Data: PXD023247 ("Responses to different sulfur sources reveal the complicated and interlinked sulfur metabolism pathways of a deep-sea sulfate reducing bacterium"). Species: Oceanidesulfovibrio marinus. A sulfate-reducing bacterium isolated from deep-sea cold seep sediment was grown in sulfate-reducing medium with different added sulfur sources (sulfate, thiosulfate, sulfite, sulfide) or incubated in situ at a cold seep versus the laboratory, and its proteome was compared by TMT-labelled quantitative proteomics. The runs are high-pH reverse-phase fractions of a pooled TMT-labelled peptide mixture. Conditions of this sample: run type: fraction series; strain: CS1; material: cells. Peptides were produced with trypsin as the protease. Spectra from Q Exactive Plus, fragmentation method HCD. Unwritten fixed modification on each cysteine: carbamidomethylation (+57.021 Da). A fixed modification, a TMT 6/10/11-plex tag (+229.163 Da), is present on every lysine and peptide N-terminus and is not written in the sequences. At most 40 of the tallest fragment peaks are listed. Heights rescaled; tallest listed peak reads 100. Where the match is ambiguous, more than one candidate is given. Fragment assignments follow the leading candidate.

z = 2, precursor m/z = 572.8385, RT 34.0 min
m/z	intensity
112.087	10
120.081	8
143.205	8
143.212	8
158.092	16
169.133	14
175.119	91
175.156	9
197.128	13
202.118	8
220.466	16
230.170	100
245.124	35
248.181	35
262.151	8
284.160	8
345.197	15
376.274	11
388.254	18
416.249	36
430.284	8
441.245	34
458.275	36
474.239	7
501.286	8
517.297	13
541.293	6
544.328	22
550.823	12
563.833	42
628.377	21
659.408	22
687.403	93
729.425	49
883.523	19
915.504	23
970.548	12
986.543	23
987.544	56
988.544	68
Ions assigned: y1 +R at 175.119, y2 +S at 262.151, y4 +PV at 458.275, y6 +GI at 628.377, y7 +T at 729.425, b1 +W at 416.249, b2 +T at 517.297, b4 +GI at 687.403, b6 +PV at 883.523, b7 +S at 970.548, y1-NH3 at 158.092, y2-NH3 at 245.124, y4-NH3 at 441.245, a1 at 388.254, a4 at 659.408, precursor-H2O++ at 563.833, internal PV-CO at 169.133, internal PV at 197.128, internal PVS at 284.160, immonium R-NH3 at 112.087, intact tag at 230.170
Best candidate: WTGIPVSR
How sure: confident, 98%
PTMs: only the fixed ones
Chemical formula: C50[13C]4H86N13[15N]O13
Calculated mass: 1143.6603 Da
Error: +1.8 ppm
Backbone bonds with an ion: 5 of 7
Source protein: Chaperone protein ClpB (clpB, A0ABX6NDD3)
Residues: 555-562
Measured neutral mass: 1143.662 Da
Order not fixed by the main ion series: G3-I4, P5-V6